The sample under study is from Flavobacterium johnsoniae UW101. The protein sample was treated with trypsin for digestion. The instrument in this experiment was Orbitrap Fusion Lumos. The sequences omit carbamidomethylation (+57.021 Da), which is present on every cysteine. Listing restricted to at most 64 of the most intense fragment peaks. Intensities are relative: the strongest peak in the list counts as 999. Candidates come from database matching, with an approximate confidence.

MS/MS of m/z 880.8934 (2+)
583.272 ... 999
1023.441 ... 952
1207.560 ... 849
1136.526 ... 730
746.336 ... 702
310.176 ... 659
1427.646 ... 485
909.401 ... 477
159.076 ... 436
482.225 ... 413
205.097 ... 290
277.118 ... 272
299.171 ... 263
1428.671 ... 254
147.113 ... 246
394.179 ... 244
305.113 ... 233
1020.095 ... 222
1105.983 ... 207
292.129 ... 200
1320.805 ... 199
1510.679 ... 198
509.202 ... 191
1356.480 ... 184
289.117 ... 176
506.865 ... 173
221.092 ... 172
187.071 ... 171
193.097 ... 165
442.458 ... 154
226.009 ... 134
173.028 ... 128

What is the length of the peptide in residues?
Residues: 15.

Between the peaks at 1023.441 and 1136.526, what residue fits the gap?
Between the peaks lies a gap of 113.085, matching leucine or isoleucine (L/I), for which the residue mass is 113.084.

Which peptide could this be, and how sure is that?
DAFGYALNYYTGDYK (0.99)

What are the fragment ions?
147.113 [y1], 159.076 [a2], 187.071 [b2], 193.097 [int GY-CO], 205.097 [int FG], 221.092 [int GY], 292.129 [int GYA], 299.171 [int ALN], 310.176 [y2], 482.225 [y4], 583.272 [y5], 746.336 [y6], 909.401 [y7], 1023.441 [y8], 1136.526 [y9], 1207.560 [y10], 1427.646 [y12]

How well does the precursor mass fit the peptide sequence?
That is an error of -0.4 ppm, since the calculated m/z is 880.8938.

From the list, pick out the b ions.
b2.